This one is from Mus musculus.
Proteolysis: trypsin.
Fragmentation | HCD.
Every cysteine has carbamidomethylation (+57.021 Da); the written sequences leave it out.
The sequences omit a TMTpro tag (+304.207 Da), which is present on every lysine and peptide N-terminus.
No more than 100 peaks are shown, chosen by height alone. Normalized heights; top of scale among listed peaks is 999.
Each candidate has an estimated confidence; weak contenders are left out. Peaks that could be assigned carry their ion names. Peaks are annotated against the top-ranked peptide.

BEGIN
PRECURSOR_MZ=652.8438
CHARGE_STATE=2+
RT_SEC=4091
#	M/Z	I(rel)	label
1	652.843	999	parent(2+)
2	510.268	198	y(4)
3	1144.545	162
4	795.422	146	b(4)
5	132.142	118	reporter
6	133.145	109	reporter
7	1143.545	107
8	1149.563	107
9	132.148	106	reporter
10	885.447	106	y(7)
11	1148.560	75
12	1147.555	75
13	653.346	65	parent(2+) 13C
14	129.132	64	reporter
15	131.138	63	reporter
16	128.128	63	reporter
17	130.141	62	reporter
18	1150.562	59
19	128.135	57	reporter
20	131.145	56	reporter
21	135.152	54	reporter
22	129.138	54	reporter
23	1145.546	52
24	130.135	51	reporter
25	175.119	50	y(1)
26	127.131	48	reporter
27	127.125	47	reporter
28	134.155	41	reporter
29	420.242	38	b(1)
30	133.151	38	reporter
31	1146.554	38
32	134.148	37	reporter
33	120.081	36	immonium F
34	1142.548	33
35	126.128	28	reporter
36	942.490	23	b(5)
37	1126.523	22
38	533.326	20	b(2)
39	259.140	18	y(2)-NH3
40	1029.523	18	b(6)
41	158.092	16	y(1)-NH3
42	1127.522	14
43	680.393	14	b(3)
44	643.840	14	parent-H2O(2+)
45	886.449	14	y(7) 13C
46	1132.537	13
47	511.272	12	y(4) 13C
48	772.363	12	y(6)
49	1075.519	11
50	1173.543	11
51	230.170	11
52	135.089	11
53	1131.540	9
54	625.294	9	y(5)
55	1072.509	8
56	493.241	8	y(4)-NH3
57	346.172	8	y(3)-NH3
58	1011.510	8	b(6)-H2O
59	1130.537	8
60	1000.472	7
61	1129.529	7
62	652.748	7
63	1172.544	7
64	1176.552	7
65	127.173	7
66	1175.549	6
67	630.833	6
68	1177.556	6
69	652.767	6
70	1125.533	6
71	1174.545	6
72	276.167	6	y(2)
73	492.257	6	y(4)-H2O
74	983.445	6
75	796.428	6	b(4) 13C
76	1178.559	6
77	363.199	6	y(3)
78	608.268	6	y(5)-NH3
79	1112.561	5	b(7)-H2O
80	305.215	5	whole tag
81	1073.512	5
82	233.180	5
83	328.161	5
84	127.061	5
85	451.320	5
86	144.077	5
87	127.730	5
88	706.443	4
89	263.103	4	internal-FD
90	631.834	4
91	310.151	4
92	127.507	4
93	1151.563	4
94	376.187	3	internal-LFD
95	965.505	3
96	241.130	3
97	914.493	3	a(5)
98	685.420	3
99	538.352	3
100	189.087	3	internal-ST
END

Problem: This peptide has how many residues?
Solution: 8 residues in total.

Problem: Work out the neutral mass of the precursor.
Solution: The neutral mass is 1303.673 Da, from (m/z − 1.00728) × 2.

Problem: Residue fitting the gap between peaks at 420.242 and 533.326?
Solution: A difference of 113.084 is observed; it matches leucine or isoleucine (L/I), residue mass 113.084.

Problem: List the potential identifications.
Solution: DLFDFSTR
Confidence: 99%

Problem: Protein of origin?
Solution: WD repeat-containing protein 18 (Wdr18, Q4VBE8), residues 417 to 424.

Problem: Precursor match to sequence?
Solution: The calculated m/z is 652.8439, so the error is -0.2 ppm.

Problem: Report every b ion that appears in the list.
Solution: b1, b2, b3, b4, b5 and b6.

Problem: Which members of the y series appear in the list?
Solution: y1, y2, y3, y4, y5, y6 and y7.